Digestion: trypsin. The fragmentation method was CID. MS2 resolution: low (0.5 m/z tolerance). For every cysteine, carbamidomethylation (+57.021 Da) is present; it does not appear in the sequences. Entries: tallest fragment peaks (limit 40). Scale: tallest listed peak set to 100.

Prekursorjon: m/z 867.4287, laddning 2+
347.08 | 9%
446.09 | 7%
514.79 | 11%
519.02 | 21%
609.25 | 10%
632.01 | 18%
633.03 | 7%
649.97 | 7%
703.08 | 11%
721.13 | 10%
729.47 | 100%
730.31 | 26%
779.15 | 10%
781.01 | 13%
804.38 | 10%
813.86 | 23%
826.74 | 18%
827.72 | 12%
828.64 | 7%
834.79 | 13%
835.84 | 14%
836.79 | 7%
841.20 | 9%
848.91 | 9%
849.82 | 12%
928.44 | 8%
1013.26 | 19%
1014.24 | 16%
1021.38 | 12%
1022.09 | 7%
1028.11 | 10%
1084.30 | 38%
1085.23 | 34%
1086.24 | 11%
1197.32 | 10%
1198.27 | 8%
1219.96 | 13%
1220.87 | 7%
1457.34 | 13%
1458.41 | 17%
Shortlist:
1. EM(ox)PYIASM(ox)GIYVISK: 99%
Elemental formula: C78H124N16O24S2; Monoisotopic mass: 1732.8416 Da; Precursor error: +0.7 ppm; Explained intensity: 51%; Backbone bonds with an ion: 8 of 14
Ion assignments:
| m/z | ion |
|---|---|
| 347.08 | y3 |
| 446.09 | y4 |
| 609.25 | y5 |
| 779.15 | y7 |
| 1013.26 | y9 |
| 1084.30 | y10 |
| 1197.32 | y11 |
| 1457.34 | y13 |
| 729.47 | y13(2+) |
| 649.97 | b5 |
| 721.13 | b6 |
| 519.02 | b4-18 |
| 632.01 | b5-18 |
| 703.08 | b6-18 |
| 633.03 | b5-18 isotope |
| 1014.24 | y9 isotope |
| 1198.27 | y11 isotope |